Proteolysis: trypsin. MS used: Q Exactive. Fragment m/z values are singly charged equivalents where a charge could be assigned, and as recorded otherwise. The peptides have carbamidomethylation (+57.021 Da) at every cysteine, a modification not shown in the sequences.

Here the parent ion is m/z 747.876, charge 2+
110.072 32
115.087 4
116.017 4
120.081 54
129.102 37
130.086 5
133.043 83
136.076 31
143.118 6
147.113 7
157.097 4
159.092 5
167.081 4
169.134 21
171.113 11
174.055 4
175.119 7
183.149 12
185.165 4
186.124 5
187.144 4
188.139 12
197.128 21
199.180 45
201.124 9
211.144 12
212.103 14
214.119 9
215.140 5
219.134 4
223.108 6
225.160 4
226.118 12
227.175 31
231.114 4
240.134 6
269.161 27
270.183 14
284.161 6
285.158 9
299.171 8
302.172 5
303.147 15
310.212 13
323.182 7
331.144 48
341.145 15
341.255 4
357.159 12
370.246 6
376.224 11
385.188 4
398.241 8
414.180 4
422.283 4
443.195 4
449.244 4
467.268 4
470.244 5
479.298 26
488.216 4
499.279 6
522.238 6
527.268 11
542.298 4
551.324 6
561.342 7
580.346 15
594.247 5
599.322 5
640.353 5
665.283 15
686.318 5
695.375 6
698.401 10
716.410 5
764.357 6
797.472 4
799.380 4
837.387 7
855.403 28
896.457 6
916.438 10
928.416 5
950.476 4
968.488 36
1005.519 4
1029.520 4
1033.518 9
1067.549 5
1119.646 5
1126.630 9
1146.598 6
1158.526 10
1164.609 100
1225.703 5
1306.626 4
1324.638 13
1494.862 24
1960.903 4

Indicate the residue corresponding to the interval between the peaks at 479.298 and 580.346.
The gap comes to 101.048. The residue that fits is threonine (T), residue mass 101.048.

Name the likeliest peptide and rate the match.
LGCPVLCDTPLHI
P(correct): 99%

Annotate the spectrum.
y2 (269.161) | y4 (479.298) | y5 (580.346) | y6 (695.375) | y7 (855.403) | y8 (968.488) | y9 (1067.549) | y10 (1164.609) | y11 (1324.638) | b2 (171.113) | b3 (331.144) | b5 (527.268) | b6 (640.353) | y7-H2O (837.387) | y8-H2O (950.476) | y10-H2O (1146.598) | y11-H2O (1306.626) | a2 (143.118) | a3 (303.147) | int(PVL) (310.212) | int(CPV) (357.159) | int(GCPV) (414.180) | int(CPVL) (470.244) | int(VLCD) (488.216) | int(PVLCDT) (686.318) | imm H (110.072) | imm C(cam) (133.043)

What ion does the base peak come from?
m/z: 1164.609 | Ion: y10 | Description: the last 10 residues (PVLCDTPLHI), charge 1+

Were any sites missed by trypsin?
Zero missed sites.

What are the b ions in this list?
b2, b3, b5 and b6.

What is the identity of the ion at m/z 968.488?
m/z 968.488 is y8: the last 8 residues (LCDTPLHI), charge 1+.